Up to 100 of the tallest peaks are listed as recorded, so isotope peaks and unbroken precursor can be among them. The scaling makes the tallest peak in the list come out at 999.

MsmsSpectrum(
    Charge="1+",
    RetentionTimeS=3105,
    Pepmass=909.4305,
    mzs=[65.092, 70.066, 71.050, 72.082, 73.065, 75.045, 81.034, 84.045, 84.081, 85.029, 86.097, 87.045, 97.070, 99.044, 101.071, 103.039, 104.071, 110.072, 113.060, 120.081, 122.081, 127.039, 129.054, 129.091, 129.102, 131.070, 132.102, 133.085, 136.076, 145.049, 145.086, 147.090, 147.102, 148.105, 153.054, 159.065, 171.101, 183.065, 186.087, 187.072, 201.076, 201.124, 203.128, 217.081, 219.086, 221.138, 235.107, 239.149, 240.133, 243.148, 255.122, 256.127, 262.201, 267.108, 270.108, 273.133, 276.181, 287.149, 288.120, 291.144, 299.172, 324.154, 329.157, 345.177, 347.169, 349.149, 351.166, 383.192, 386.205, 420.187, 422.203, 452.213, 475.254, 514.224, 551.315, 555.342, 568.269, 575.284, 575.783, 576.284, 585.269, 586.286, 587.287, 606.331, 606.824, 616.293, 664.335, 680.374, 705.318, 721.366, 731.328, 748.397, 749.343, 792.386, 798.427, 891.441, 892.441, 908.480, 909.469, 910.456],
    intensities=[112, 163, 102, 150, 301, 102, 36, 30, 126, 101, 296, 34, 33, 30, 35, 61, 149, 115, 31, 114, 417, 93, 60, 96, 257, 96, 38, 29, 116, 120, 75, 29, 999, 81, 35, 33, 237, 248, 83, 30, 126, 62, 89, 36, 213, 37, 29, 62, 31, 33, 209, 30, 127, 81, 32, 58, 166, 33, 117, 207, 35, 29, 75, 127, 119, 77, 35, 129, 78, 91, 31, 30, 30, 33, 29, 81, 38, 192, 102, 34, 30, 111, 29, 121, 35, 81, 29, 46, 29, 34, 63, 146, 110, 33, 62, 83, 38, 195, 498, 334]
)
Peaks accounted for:
324.154 → y(3) +YAA
452.213 → y(4) +Q
288.120 → b(3) +AES
586.286 → b(6) +LGQ
749.343 → b(7) +Y
383.192 → b(4)-H2O
568.269 → b(6)-H2O
731.328 → b(7)-H2O
84.045 → imm. E-H2O
86.097 → imm. L/I
101.071 → imm. Q
136.076 → imm. Y
587.287 → b(6) 13C
Peptide matches:
- AESLGQYAA, 0.90
Modifications: none
Molecular formula: C39H60N10O15
Calculated monoisotopic mass: 908.4240 Da
Intensity explained: 11%
Cleavages seen: 4 of 8
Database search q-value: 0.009
Protein match: N-alpha-acetyltransferase 25, NatB auxiliary subunit (NAA25, Q14CX7)
Position in protein: 550-558
Organism: Homo sapiens
Precursor neutral mass: 908.423 Da

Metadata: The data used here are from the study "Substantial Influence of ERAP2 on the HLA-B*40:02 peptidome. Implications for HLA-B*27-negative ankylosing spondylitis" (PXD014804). Sample organism: Homo sapiens. The sample: strain: HMy2.C1R transfected with HLA-B*40:02; material: B lymphoblastoid cells; extract: HLA class I-bound peptides (W6/32 immunoaffinity, acid elution). Keep in mind that nobody digested this sample with a protease before measuring it. Instrument: Q Exactive; fragmentation: HCD.